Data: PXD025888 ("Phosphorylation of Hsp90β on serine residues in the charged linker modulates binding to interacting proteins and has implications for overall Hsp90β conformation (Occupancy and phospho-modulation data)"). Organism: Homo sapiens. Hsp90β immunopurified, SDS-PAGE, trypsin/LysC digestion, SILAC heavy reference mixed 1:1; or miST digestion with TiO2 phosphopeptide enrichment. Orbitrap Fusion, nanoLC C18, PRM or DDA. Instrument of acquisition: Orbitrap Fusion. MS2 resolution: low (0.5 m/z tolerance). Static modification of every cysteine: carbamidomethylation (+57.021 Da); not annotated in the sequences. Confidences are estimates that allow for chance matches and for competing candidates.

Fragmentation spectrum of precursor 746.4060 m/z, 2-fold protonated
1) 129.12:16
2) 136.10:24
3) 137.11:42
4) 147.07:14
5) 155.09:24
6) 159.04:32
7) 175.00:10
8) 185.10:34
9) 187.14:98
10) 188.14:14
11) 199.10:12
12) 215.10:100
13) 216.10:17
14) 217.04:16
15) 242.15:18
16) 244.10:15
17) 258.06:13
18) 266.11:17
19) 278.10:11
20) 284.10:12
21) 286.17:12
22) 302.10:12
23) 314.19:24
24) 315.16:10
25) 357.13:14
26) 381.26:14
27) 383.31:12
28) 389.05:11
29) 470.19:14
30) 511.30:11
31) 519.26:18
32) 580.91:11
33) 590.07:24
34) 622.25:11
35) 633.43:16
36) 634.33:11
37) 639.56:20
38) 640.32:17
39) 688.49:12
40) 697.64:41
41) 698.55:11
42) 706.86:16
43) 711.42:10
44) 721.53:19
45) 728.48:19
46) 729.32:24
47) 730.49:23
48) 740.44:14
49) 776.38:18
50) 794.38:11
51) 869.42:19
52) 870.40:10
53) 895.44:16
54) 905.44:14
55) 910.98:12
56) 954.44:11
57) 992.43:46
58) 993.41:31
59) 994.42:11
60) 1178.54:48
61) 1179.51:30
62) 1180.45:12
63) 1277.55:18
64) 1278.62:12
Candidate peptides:
- TLVWSEK[+8.0142]EQVEK[+8.0142] | almost certain
Chemical formula: C54[13C]12H106N12[15N]4O22
Error: +1.5 ppm
Protein: Leukotriene A-4 hydrolase (LTA4H, P09960)
Order not fixed by the main ion series: T1-L2
Fragment annotation: b2 215.10 | a2 187.14 | y9 1178.54 | y8 992.43 | y1-H2O 137.11 | W immonium 159.04 | y8 isotope 993.41 | y9 isotope 1179.51 | b3 314.19 | y1 155.09 | y10++ 639.56 | y6 776.38 | y10 1277.55 | y5 640.32 | y2-H2O 266.11 | y7 905.44 | y10 isotope 1278.62 | a3 286.17 | y2 284.10 | y3 383.31 | y4 511.30 | y5-H2O 622.25